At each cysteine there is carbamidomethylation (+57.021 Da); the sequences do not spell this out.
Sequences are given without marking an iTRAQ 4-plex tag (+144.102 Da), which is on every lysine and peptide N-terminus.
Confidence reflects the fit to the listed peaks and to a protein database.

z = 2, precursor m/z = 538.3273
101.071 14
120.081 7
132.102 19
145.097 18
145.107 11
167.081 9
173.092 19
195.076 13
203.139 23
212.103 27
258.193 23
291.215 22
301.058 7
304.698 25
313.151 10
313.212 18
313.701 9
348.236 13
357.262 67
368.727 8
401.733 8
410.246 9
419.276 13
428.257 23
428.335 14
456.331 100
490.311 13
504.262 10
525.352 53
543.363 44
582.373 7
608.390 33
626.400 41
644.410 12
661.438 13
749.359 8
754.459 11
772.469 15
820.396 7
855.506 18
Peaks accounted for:
y1 +L: 132.102
y2 +A: 203.139
b1 +L: 258.193
b2 +V: 357.262
b3 +V: 456.331
b4 +S: 543.363
b5 +T: 644.410
b6 +Q: 772.469
b4-H2O: 525.352
b5-H2O: 626.400
b6-H2O: 754.459
b7-H2O: 855.506
a3: 428.335
TA-CO internal: 145.097
TA internal: 173.092
immonium Q: 101.071
Candidates:
1. LVVSTQTAL | high
Mods: only the fixed ones; Explained intensity: 60%; Bond coverage: 8 of 8; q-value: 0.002; Observed mass: 1074.640 Da; Peptide ends: one end was not made by the enzyme

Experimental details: The sample derives from Mus musculus. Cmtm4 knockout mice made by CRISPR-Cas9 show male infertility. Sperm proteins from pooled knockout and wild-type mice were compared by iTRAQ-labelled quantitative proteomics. Experimental condition: material: sperm; itraq mix: Cmtm4 knockout and wild type. The proteins underwent trypsin digestion. Recorded on Q Exactive.